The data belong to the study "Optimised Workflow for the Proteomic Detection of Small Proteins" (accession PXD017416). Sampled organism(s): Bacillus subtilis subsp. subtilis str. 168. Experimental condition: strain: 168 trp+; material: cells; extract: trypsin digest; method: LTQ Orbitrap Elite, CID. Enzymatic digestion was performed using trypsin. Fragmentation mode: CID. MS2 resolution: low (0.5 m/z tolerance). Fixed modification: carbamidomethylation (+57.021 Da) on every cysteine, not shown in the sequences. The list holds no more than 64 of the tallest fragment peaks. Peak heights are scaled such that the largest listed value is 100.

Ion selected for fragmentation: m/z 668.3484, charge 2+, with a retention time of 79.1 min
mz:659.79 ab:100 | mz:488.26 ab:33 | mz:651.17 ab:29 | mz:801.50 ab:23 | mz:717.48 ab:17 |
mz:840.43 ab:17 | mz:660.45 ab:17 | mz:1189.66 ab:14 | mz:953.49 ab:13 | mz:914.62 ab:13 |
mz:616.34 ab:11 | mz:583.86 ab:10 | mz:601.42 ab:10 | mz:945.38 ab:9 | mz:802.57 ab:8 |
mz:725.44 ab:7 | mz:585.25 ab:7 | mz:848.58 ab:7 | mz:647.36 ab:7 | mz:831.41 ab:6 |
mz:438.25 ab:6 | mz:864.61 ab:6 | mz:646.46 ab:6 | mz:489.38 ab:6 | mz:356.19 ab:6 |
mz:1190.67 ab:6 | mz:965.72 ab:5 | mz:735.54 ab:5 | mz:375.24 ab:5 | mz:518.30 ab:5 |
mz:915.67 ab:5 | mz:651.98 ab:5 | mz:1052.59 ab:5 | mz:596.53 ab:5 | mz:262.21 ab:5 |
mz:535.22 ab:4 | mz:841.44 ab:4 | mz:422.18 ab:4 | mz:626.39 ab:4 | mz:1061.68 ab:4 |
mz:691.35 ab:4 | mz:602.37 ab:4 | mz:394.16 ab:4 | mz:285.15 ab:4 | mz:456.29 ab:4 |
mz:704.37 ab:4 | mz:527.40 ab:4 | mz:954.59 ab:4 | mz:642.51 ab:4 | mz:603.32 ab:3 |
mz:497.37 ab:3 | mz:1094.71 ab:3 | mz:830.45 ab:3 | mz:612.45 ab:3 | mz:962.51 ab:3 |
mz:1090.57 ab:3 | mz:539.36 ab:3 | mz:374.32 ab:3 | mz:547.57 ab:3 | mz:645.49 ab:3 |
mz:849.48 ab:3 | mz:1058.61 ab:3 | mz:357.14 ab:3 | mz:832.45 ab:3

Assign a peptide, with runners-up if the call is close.
GSNYLEALNQVK 0.99

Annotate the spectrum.
374.32 y3
394.16 a4
422.18 b4
488.26 y4
489.38 y4 isotope
518.30 b5-NH3
535.22 b5
539.36 y9^2+
601.42 y5
602.37 y5 isotope
647.36 b6-NH3
659.79 prec-H2O^2+
717.48 b7-H2O
735.54 b7
801.50 y7
802.57 y7 isotope
830.45 b8-H2O
831.41 b8-NH3
832.45 b8-NH3 isotope
848.58 b8
849.48 b8 isotope
914.62 y8
915.67 y8 isotope
945.38 b9-NH3
962.51 b9
1090.57 b10
1189.66 b11
1190.67 b11 isotope